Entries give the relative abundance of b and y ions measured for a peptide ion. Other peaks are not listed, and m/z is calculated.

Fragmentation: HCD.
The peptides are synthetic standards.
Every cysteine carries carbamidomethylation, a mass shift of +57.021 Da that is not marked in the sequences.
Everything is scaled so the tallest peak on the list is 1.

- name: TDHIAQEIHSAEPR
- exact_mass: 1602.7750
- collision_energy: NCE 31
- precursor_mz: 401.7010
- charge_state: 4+
# m/z	intensité	attribution
175.119	0.17	y1
217.082	0.06	b2
272.172	1.00	y2
348.675	0.35	y6^2+
349.174	0.10	b9^3+
354.141	0.26	b3
401.214	0.25	y3
405.217	0.07	y7^2+
463.241	0.07	y12^3+
467.225	0.10	b4
469.738	0.03	y8^2+
472.251	0.18	y4
501.583	0.03	y13^3+
533.767	0.03	y9^2+
538.262	0.08	b5
559.283	0.63	y5
569.286	0.08	y10^2+
625.828	0.03	y11^2+
666.321	0.02	b6
696.342	0.30	y6
795.363	0.03	b7
809.426	0.05	y7
938.469	0.04	y8
//

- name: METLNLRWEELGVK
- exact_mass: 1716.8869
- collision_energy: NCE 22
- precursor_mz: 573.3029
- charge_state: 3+
# m/z	intensité	attribution
147.113	0.01	y1
246.181	0.01	y2
261.090	0.29	b2
303.203	0.01	y3
362.138	0.03	b3
416.287	0.02	y4
429.729	0.01	b7^2+
475.222	0.01	b4
508.780	0.02	y8^2+
522.768	0.01	b8^2+
565.322	0.03	y9^2+
587.290	0.01	b9^2+
589.265	0.01	b5
622.343	0.08	y10^2+
651.811	0.01	b10^2+
674.372	0.01	y6
678.885	0.12	y11^2+
729.409	1.00	y12^2+
736.864	0.01	b12^2+
793.930	0.45	y13^2+
860.451	0.01	y7
//

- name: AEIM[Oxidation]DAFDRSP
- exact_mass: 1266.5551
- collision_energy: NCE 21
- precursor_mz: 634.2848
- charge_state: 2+
# m/z	intensité	attribution
116.071	0.32	y1
201.087	0.34	b2
203.103	0.23	y2
314.171	0.20	b3
461.206	0.21	b4
474.231	0.15	y4
477.703	0.17	y8^2+
534.245	1.00	y9^2+
576.753	0.59	b10^2+
621.299	0.25	y5
647.271	0.14	b6
692.336	0.30	y6
794.339	0.17	b7
807.363	0.52	y7
954.399	0.52	y8
1152.499	0.55	b10
//

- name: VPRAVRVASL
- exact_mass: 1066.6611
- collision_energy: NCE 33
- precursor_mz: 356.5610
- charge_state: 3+
# m/z	intensité	attribution
132.102	0.18	y1
197.128	0.01	b2
212.637	0.01	b4^2+
219.134	0.09	y2
290.171	0.01	y3
340.222	0.30	b6^2+
353.230	0.04	b3
389.756	0.07	b7^2+
424.267	0.02	b4
425.275	0.16	b8^2+
436.277	0.04	y8^2+
468.791	0.18	b9^2+
484.804	1.00	y9^2+
523.335	0.02	b5
545.341	0.03	y5
644.409	0.02	y6
679.436	0.01	b6
715.446	0.10	y7
778.505	0.01	b7
849.542	0.01	b8
//

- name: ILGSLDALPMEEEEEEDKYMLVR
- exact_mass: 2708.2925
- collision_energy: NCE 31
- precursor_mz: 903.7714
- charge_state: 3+
# m/z	intensité	attribution
175.119	0.24	y1
227.175	0.29	b2
284.197	0.07	b3
371.229	0.07	b4
387.271	0.09	y3
518.312	0.09	y4
681.375	0.14	y5
809.470	0.21	y6
915.400	0.07	y14^2+
924.497	0.11	y7
963.927	1.00	y15^2+
1020.469	0.22	y16^2+
1053.540	0.08	y8
1055.987	0.08	y17^2+
1182.582	0.06	y9
1242.069	0.06	y21^2+
1311.625	0.13	y10
1569.710	0.14	y12
1698.753	0.07	y13
1926.846	0.18	y15
//

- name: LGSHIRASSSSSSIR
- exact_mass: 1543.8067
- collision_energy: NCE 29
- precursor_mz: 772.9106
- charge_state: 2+
# m/z	intensité	attribution
175.119	1.00	y1
288.203	0.07	y2
375.235	0.06	y3
395.204	0.27	b4
462.267	0.06	y4
508.288	0.20	b5
575.812	0.08	y11^2+
585.797	0.09	b12^2+
629.313	0.23	b13^2+
636.331	0.20	y6
644.342	0.16	y12^2+
664.389	0.13	b6
685.855	0.07	b14^2+
687.858	0.08	y13^2+
716.369	0.07	y14^2+
723.363	0.07	y7
810.395	0.17	y8
881.432	0.48	y9
1257.618	0.13	b13
1370.702	0.41	b14
//

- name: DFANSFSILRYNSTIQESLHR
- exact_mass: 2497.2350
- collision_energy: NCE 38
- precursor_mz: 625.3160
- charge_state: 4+
# m/z	intensité	attribution
175.119	0.72	y1
263.103	0.72	b2
312.178	0.18	y2
334.140	0.14	b3
425.262	0.15	y3
512.294	0.55	y4
641.337	0.56	y5
752.387	0.30	y12^2+
769.395	0.78	y6
808.929	0.23	y13^2+
865.471	0.27	y14^2+
882.479	0.35	y7
908.987	1.00	y15^2+
982.521	0.38	y16^2+
983.527	0.36	y8
1026.037	0.36	y17^2+
1070.559	0.10	y9
//

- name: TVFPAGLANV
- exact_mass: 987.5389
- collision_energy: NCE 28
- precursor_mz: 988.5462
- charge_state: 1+
# m/z	intensité	attribution
201.123	0.06	b2
232.129	0.04	y2
303.166	0.04	y3
348.192	0.07	b3
416.250	0.02	y4
445.245	0.04	b4
473.272	0.04	y5
516.282	0.03	b5
544.309	0.01	y6
573.303	0.08	b6
641.362	1.00	y7
686.387	0.16	b7
757.424	0.12	b8
788.430	0.45	y8
871.467	0.04	b9
//

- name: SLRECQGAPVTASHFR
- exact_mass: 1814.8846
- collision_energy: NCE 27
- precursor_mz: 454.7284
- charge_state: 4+
# m/z	intensité	attribution
175.119	0.05	y1
201.123	0.06	b2
230.127	0.01	y3^2+
273.643	0.02	y4^2+
305.500	0.26	y8^3+
309.161	0.02	y5^2+
322.187	0.04	y2
323.652	0.04	b5^2+
357.224	0.04	b3
359.685	0.12	y6^2+
387.682	0.04	b6^2+
409.219	0.07	y7^2+
416.193	0.11	b7^2+
451.711	0.05	b8^2+
457.746	1.00	y8^2+
459.246	0.06	y3
486.267	0.04	b4
493.264	0.05	y9^2+
500.237	0.01	b9^2+
521.775	0.12	y10^2+
539.263	0.06	y14^3+
546.278	0.14	y4
585.804	0.01	y11^2+
600.296	0.01	b11^2+
617.315	0.15	y5
646.298	0.07	b5
718.363	0.58	y6
774.356	0.03	b6
817.432	0.10	y7
831.378	0.12	b7
902.415	0.06	b8
914.484	0.04	y8
//

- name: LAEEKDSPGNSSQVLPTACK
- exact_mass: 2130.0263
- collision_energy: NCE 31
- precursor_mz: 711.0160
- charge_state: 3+
# m/z	intensité	attribution
147.113	0.05	y1
185.128	0.25	b2
288.644	0.10	y5^2+
307.143	0.16	y2
314.171	0.06	b3
345.186	0.02	y6^2+
378.181	0.11	y3
387.187	0.01	b7^2+
443.214	0.05	b4
458.750	0.01	y8^2+
464.225	0.01	b9^2+
479.228	0.07	y4
521.246	0.05	b10^2+
564.762	0.09	b11^2+
576.281	1.00	y5
608.278	0.04	b12^2+
672.307	0.07	b13^2+
679.840	0.03	y13^2+
686.336	0.06	b6
689.365	0.47	y6
721.842	0.05	b14^2+
773.368	0.13	b7
788.433	0.28	y7
844.917	0.01	y16^2+
870.420	0.02	b8
909.439	0.02	y17^2+
916.492	0.09	y8
927.442	0.05	b9
973.960	0.02	y18^2+
1003.524	0.07	y9
1009.478	0.03	y19^2+
1041.485	0.06	b10
1090.556	0.03	y10
1128.517	0.02	b11
1215.549	0.02	b12
1343.607	0.01	b13
1358.673	0.01	y13
1442.676	0.02	b14
//

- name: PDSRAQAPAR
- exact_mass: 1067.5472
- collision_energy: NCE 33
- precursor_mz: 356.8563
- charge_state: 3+
# m/z	intensité	attribution
175.119	0.43	y1
246.156	0.04	y2
343.209	0.22	y3
414.246	0.21	y4
428.741	1.00	y8^2+
486.254	0.91	y9^2+
542.305	0.13	y5
613.342	0.25	y6
//

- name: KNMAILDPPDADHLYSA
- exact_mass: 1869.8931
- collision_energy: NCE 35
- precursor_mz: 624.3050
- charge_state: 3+
# m/z	intensité	attribution
177.087	0.50	y2
243.145	0.11	b2
340.150	0.11	y3
374.186	0.24	b3
442.239	0.03	b8^2+
445.223	0.40	b4
494.722	0.11	y9^2+
543.249	0.37	y10^2+
558.307	1.00	b5
590.293	0.10	y5
671.391	0.34	b6
709.840	0.05	b13^2+
776.357	0.07	y7
786.418	1.00	b7
891.384	0.13	y8
988.437	0.44	y9
1085.490	0.23	y10
//